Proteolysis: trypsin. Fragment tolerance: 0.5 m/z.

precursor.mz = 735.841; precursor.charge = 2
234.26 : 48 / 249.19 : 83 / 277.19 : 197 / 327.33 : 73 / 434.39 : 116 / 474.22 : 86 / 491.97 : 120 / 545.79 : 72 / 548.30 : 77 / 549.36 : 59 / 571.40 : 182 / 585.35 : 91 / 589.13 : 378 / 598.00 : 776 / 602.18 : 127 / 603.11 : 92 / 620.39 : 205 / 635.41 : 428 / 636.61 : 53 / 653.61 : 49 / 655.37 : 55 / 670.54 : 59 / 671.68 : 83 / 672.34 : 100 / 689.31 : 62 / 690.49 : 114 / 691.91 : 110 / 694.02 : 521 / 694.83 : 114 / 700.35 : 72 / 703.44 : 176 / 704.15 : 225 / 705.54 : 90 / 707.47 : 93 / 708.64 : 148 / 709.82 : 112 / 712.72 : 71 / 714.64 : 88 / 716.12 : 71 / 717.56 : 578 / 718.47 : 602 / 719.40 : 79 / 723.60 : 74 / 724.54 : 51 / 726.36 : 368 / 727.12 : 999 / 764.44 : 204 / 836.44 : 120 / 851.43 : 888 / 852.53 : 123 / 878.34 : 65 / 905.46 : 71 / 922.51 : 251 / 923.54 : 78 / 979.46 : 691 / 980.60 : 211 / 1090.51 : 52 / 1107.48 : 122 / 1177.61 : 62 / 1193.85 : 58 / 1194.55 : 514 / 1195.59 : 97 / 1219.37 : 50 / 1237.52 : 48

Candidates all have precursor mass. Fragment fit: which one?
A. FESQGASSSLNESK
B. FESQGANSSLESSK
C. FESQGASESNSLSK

The answer is C. Compare the matched b and y ions: 14 for A, 12 for B and 18 for C.

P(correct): 99%
Peak assignments:
prec-H2O^2	727.12
y8	851.43
y12^2	598.00
y10	979.46
y12	1194.55
y6	635.41
y9	922.51
y10 iso1	980.60
b6	620.39
y7	764.44
b2	277.19
b6-H2O	602.18
y8 iso1	852.53
b11-NH3 or y11	1107.48
b8	836.44
y4	434.39
y12 iso1	1195.59
b7	707.47
b4-H2O	474.22
a2	249.19
y5	548.30
b7-H2O	689.31
y12-NH3	1177.61
y11-NH3	1090.51
y2	234.26
b12	1237.52